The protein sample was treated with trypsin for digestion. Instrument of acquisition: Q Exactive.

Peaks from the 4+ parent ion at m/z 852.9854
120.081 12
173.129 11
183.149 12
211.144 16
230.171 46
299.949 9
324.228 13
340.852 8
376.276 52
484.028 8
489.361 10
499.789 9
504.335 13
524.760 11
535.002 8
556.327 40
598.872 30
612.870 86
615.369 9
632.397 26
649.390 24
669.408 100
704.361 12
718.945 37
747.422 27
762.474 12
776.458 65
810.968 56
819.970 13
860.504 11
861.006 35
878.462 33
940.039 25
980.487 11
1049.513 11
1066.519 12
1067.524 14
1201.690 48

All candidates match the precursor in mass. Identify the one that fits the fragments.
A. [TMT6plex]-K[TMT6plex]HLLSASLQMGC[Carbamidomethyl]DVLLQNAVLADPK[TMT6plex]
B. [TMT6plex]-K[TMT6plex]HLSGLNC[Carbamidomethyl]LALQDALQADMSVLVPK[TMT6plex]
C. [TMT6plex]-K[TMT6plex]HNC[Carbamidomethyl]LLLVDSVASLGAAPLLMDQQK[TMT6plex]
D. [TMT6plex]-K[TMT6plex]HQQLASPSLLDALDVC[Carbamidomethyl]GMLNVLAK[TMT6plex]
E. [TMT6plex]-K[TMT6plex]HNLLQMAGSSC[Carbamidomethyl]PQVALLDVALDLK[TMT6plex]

C = [TMT6plex]-K[TMT6plex]HNC[Carbamidomethyl]LLLVDSVASLGAAPLLMDQQK[TMT6plex]. b and y ions matched to peaks: 3 for A, 1 for B, 13 for C, 1 for D and 2 for E.

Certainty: 99%
Identified fragments: 183.15 = internal PL-CO; 211.14 = internal PL; 230.17 = whole tag; 324.23 = internal PLL; 376.28 = y1; 499.79 = b4++; 504.34 = y2; 556.33 = b5++; 612.87 = b6++; 615.37 = y3-NH3; 632.40 = y3; 669.41 = b7++; 718.95 = b8++; 747.42 = y4; 776.46 = b9++; 810.97 = b10-H2O++; 819.97 = b10++; 860.50 = b11-H2O++; 861.01 = b11-NH3++; 878.46 = y5; 940.04 = b13-NH3++; 1201.69 = y8